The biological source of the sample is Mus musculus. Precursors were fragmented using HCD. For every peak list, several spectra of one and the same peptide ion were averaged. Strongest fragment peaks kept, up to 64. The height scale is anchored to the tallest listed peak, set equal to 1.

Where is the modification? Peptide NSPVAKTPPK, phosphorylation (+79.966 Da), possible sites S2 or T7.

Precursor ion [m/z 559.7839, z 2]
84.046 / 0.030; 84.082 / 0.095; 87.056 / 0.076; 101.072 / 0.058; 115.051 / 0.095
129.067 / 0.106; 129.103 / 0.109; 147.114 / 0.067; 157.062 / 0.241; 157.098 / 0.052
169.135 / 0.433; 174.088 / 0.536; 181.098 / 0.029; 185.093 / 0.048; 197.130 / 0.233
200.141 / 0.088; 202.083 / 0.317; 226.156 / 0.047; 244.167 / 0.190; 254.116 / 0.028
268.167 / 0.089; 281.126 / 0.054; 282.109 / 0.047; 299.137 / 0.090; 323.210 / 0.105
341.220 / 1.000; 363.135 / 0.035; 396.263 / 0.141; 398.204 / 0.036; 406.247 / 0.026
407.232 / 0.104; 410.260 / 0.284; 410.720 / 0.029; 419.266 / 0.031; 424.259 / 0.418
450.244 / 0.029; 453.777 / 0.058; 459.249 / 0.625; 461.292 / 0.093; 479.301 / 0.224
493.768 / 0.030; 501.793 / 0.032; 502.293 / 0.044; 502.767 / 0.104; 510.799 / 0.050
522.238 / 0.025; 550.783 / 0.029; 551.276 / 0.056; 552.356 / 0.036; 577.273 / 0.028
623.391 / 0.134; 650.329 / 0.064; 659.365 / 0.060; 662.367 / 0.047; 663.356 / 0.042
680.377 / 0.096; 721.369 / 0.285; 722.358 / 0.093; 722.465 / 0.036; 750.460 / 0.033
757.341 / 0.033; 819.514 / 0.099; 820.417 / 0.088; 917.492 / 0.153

Placement on T7 fits b2 at 202.083, y8²⁺ at 459.249 and y6 at 721.369; placement on S2 does not. The peptide is NSPVAKT(ph)PPK; the site is T7.

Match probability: 99%
Matched peaks: y3 at 341.220; y8²⁺ at 459.249; a2 at 174.088; int. PV-CO at 169.135; y4-H3PO4 at 424.259; b2 at 202.083; y6 at 721.369; y8-H3PO4²⁺ at 410.260; int. PV at 197.130; y2 at 244.167; y8 at 917.492; int. PVAK at 396.263; y6-H3PO4 at 623.391; y1-H2O at 129.103; y3-H2O at 323.210; y9²⁺ at 502.767; y8-H3PO4 at 819.514; b7-H3PO4 at 680.377; imm K-NH3 at 84.082; b3 at 299.137; int. PVA at 268.167; int. AK at 200.141; a1 at 87.056; y1 at 147.114; y5 at 650.329; y9-H3PO4²⁺ at 453.777; prec-NH3²⁺ at 551.276; b3-H2O at 281.126; int. SP-CO at 157.098; prec-H3PO4²⁺ at 510.799; int. SP at 185.093; y2-H2O at 226.156; b3-NH3 at 282.109; b4 at 398.204; y7-H3PO4 at 722.465; y5-H3PO4 at 552.356; y8-H2O²⁺ at 450.244; prec-H2O²⁺ at 550.783; y7²⁺ at 410.720; int. PVAKT(ph) at 577.273; y4 at 522.238